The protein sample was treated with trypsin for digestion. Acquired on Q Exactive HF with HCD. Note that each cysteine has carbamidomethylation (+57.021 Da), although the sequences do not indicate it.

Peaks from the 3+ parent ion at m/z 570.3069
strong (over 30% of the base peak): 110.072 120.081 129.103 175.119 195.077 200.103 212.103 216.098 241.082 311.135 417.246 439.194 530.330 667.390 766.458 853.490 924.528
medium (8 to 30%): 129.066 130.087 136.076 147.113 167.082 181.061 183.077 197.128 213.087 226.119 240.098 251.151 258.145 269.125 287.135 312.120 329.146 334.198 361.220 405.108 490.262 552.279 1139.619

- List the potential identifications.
  1) QEAQLSQASVHLLER - almost certain, 99%

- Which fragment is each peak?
  m/z 110.072: imm. H
m/z 175.119: y1
m/z 200.103: internal AQ
m/z 216.098: internal SQ
m/z 240.098: b2-H2O
m/z 241.082: b2-NH3
m/z 251.151: internal HL
m/z 258.145: internal ASV
m/z 287.135: y2-NH3
m/z 311.135: b3-H2O
m/z 312.120: b3-NH3
m/z 329.146: b3
m/z 334.198: y5++
m/z 417.246: y3
m/z 439.194: b4-H2O
m/z 530.330: y4
m/z 552.279: b5-H2O
m/z 667.390: y5
m/z 766.458: y6
m/z 853.490: y7
m/z 924.528: y8
m/z 1139.619: y10

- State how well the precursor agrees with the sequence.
  Error in ppm: +5.0 (calculated m/z 570.3041).

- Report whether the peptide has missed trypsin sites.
  It has none.

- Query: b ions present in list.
  b3.